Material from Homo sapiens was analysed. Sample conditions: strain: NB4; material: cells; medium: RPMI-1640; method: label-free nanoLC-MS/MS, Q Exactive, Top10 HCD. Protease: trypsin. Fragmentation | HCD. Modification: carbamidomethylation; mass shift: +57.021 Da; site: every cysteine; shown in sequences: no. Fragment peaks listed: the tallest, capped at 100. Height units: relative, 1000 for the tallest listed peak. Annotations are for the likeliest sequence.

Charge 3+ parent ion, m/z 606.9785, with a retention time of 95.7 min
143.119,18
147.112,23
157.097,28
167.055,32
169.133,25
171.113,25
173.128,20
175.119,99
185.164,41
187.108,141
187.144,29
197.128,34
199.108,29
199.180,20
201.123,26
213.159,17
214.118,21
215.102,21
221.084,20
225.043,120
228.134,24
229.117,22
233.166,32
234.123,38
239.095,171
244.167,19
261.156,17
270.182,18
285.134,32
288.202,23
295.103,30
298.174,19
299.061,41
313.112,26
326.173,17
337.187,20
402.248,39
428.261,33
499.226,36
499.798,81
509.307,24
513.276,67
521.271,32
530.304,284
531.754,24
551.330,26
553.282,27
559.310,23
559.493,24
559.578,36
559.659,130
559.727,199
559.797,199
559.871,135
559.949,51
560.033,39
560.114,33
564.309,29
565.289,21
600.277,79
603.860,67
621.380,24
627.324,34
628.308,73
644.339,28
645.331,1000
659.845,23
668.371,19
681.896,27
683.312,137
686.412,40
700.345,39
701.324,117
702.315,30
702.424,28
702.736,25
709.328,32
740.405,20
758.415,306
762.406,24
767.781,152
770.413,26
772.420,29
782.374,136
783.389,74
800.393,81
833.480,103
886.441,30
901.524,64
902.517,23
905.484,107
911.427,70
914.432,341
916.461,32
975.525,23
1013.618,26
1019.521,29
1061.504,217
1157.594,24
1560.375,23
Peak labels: 173.13 internal-TV-CO, 175.12 y1, 187.11 a2, 201.12 internal-TV, 214.12 internal-VN, 215.10 b2, 228.13 internal-NL, 229.12 internal-IN[Deamidated], 285.13 internal-FH, 288.20 y2, 402.25 y3, 499.23 b4, 513.28 y4-NH3, 530.30 y4, 559.80 y9++, 600.28 b5, 628.31 y5-NH3, 645.33 y5, 683.31 b6-H2O, 701.32 b6, 758.42 y6, 782.37 b7-H2O, 800.39 b7, 886.44 a8, 905.48 y7, 914.43 b8, 1019.52 y8, 1061.50 b9
Candidates, best first:
1. DVFHTTVNFIN[Deamidated]QNLR [98%]
Mods: deamidation on N11
Elemental formula: C81H123N23O25
Precursor mass error: +4.2 ppm
Bonds covered: 12 of 14
From protein: BH3-interacting domain death agonist (BID, P55957)
Location: 169-183
Measured neutral mass: 1817.914 Da
Residues whose order the peaks leave open: D1-V2, F3-H4